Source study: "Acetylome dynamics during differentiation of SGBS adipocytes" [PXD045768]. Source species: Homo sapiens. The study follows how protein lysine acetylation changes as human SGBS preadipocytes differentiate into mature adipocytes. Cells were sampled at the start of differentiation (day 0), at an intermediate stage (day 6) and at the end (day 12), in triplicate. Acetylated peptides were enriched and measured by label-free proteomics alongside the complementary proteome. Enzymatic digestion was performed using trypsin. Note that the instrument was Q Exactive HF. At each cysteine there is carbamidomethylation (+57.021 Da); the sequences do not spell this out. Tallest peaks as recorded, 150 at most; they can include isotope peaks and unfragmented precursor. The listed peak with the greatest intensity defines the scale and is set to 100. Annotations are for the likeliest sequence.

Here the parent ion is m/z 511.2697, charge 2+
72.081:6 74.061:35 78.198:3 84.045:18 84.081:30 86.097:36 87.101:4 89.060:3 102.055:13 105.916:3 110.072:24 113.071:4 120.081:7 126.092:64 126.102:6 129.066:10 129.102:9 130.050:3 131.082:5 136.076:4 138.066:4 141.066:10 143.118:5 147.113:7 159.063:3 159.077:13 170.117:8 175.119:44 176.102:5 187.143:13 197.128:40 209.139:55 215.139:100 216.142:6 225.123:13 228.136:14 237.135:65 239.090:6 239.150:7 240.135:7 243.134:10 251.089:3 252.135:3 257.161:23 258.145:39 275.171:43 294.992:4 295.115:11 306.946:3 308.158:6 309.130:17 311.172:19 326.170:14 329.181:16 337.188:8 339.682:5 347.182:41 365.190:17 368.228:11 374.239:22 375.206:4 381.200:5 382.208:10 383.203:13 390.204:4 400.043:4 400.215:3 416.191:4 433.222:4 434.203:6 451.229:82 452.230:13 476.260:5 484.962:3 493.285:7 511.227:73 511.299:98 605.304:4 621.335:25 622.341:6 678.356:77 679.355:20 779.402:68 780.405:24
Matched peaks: 175.119 is y1 +R; 451.229 is y3 +FE; 621.335 is y4 +K[Acetyl]; 311.172 is y4 2+; 678.356 is y5 +G; 339.682 is y5 2+; 779.402 is y6 +T; 390.204 is y6 2+; 243.134 is b2 +EL; 433.222 is y3-H2O; 434.203 is y3-NH3; 381.200 is y6-H2O 2+; 225.123 is b2-H2O; 326.170 is b3-H2O; 102.055 is a1; 215.139 is a2; 329.181 is internal-TGK[Acetyl]; 74.061 is imm T; 84.045 is imm E-H2O; 86.097 is imm L/I; 120.081 is imm F; 126.092 is imm K(ac)-NH3; 143.118 is imm K(ac); 87.101 is imm L/I 13C; 216.142 is a2 13C; 452.230 is y3 13C; 622.341 is y4 13C; 679.355 is y5 13C; 780.405 is y6 13C
Plausible peptides:
* ELTGK[Acetyl]FER (confidence 99%)
Modifications: acetylation on K5; Theoretical neutral mass: 1020.5240 Da; Matched intensity: 47%; Backbone bonds with an ion: 5 of 7; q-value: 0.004; Neutral mass: 1020.525 Da